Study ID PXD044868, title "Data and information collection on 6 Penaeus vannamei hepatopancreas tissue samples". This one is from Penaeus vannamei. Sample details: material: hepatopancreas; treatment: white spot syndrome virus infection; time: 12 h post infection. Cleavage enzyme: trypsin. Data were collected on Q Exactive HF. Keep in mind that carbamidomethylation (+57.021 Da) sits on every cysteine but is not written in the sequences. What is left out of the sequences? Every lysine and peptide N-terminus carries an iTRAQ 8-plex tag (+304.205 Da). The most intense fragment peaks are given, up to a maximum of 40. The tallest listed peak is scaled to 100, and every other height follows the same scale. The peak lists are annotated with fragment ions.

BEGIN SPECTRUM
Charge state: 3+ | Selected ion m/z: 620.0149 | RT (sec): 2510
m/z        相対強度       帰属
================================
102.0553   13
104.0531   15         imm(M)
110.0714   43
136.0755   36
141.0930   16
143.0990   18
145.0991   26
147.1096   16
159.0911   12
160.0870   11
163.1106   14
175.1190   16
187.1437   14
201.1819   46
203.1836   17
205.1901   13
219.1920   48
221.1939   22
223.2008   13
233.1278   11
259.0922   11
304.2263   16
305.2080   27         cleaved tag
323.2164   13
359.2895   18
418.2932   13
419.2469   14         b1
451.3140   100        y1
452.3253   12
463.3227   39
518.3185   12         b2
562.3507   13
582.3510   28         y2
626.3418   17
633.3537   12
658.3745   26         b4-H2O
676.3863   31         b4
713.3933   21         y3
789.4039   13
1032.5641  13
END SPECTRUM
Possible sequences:
1. NVGTIAGN[Deamidated]LMMK | 95%
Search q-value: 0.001 | From protein: Xanthine dehydrogenase (C7M84_013571, A0A3R7NW33) | Position in protein: 338-349 | Neutral mass: 1857.023 Da | Stretches of unproven order: G3-T4, I5-L9